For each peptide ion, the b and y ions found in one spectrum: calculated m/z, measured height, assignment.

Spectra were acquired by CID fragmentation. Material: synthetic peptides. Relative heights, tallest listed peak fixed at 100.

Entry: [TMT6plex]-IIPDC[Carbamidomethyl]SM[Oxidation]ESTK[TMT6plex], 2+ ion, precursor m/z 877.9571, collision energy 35
- 343.254|42 (b1)
- 376.276|16 (y1)
- 456.338|84 (b2)
- 564.355|21 (y3)
- 650.292|11 (y9++)
- 668.418|58 (b4)
- 693.398|5 (y4)
- 706.834|16 (y10++)
- 828.449|5 (b5)
- 1087.496|32 (y7)
- 1191.559|11 (b8)
- 1202.523|5 (y8)
- 1299.576|100 (y9)
- 1379.638|5 (b10)
- 1412.660|16 (y10)

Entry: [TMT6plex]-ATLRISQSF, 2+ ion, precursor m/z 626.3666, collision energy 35
- 253.118|19 (y2)
- 301.207|22 (b1)
- 336.224|33 (b4++)
- 392.766|7 (b5++)
- 402.255|22 (b2)
- 436.282|15 (b6++)
- 500.311|56 (b7++)
- 515.339|26 (b3)
- 543.827|100 (b8++)
- 671.440|11 (b4)
- 737.394|7 (y6)
- 784.524|4 (b5)
- 850.478|15 (y7)
- 871.556|11 (b6)
- 951.526|48 (y8)
- 999.615|7 (b7)

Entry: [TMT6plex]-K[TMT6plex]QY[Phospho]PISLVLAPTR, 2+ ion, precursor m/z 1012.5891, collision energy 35
- 328.708|12 (y6++)
- 373.219|61 (y3)
- 385.250|2 (y7++)
- 444.257|60 (y4)
- 485.308|1 (y9++)
- 533.835|1 (y10++)
- 557.341|64 (y5)
- 587.428|100 (b1)
- 628.346|7 (b6++)
- 655.349|3 (y11++)
- 656.409|50 (y6)
- 684.888|19 (b7++)
- 715.487|42 (b2)
- 719.379|3 (y12++)
- 734.422|46 (b8++)
- 769.493|37 (y7)
- 790.964|51 (b9++)
- 826.483|46 (b10++)
- 856.525|59 (y8)
- 875.009|18 (b11++)
- 925.533|69 (b12++)
- 958.516|77 (b3)
- 969.609|13 (y9)
- 1055.569|6 (b4)
- 1066.662|77 (y10)
- 1168.653|38 (b5)
- 1255.685|6 (b6)
- 1309.692|28 (y11)
- 1368.769|21 (b7)
- 1437.750|4 (y12)
- 1467.838|62 (b8)
- 1580.922|79 (b9)
- 1651.959|93 (b10)
- 1850.059|13 (b12)

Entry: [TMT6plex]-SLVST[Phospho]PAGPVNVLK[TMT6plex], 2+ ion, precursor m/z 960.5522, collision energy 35
- 317.202|2 (b1)
- 376.276|16 (y1)
- 430.286|10 (b2)
- 489.360|6 (y2)
- 529.355|15 (b3)
- 562.355|1 (y9++)
- 588.428|5 (y3)
- 616.387|5 (b4)
- 696.378|2 (y11++)
- 702.471|7 (y4)
- 797.401|2 (b5)
- 801.540|4 (y5)
- 802.455|2 (y13++)
- 894.453|6 (b6)
- 898.592|10 (y6)
- 1022.512|5 (b8)
- 1026.651|2 (y8)
- 1119.565|3 (b9)
- 1123.704|100 (y9)
- 1218.633|2 (b10)
- 1332.676|1 (b11)
- 1391.750|3 (y11)
- 1431.745|2 (b12)
- 1490.818|1 (y12)
- 1544.829|4 (b13)
- 1603.902|1 (y13)

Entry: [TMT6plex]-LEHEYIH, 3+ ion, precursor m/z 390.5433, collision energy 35
- 156.077|44 (y1)
- 269.161|7 (y2)
- 305.182|74 (b3++)
- 343.254|8 (b1)
- 349.666|20 (y5++)
- 369.703|91 (b4++)
- 414.188|1 (y6++)
- 432.224|22 (y3)
- 451.234|100 (b5++)
- 472.297|77 (b2)
- 507.777|28 (b6++)
- 561.267|34 (y4)
- 609.356|13 (b3)
- 698.326|1 (y5)
- 738.398|6 (b4)
- 901.462|2 (b5)

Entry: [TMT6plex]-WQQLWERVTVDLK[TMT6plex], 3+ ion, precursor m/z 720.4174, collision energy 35
- 376.276|9 (y1)
- 416.250|4 (b1)
- 489.360|54 (y2)
- 530.340|16 (y7++)
- 544.308|4 (b2)
- 594.861|1 (y8++)
- 604.387|12 (y3)
- 628.841|18 (b7++)
- 672.367|7 (b3)
- 678.375|5 (b8++)
- 687.901|7 (y9++)
- 703.455|8 (y4)
- 728.899|3 (b9++)
- 744.443|4 (y10++)
- 778.433|4 (b10++)
- 785.451|12 (b4)
- 804.503|10 (y5)
- 808.472|5 (y11++)
- 835.946|100 (b11++)
- 872.501|13 (y12++)
- 892.488|5 (b12++)
- 903.571|8 (y6)
- 971.530|7 (b5)
- 1100.573|8 (b6)

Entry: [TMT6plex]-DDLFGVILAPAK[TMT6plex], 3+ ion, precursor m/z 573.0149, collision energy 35
- 272.686|5 (y3++)
- 345.197|2 (b1)
- 376.276|2 (y1)
- 447.313|1 (y2)
- 460.224|100 (b2)
- 544.366|31 (y3)
- 615.403|3 (y4)
- 876.466|3 (b6)
- 989.551|2 (b7)
- 1173.672|1 (b9)

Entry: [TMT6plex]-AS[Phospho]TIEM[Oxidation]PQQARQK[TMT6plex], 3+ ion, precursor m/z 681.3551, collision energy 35
- 301.207|1 (b1)
- 468.206|1 (b2)
- 542.825|3 (y7++)
- 660.435|100 (y3)
- 737.406|2 (y10++)
- 787.930|10 (y11++)
- 811.380|2 (b5)

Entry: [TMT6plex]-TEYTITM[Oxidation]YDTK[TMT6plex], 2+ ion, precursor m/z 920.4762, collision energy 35
- 331.218|6 (b1)
- 376.276|13 (y1)
- 460.260|22 (b2)
- 477.323|100 (y2)
- 592.350|11 (y3)
- 609.318|4 (y8++)
- 623.324|20 (b3)
- 690.850|1 (y9++)
- 724.371|26 (b4)
- 755.414|22 (y4)
- 837.456|42 (b5)
- 902.449|28 (y5)
- 938.503|21 (b6)
- 1003.497|25 (y6)
- 1085.539|6 (b7)
- 1116.581|12 (y7)
- 1217.629|11 (y8)
- 1248.602|5 (b8)
- 1363.629|57 (b9)
- 1380.692|15 (y9)
- 1464.677|2 (b10)
- 1509.734|3 (y10)

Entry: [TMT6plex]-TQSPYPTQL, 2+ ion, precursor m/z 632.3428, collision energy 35
- 260.160|3 (y2)
- 458.261|65 (y4)
- 459.276|17 (b2)
- 546.308|11 (b3)
- 718.377|9 (y6)
- 805.409|8 (y7)
- 806.425|100 (b5)
- 903.477|1 (b6)
- 1004.525|8 (b7)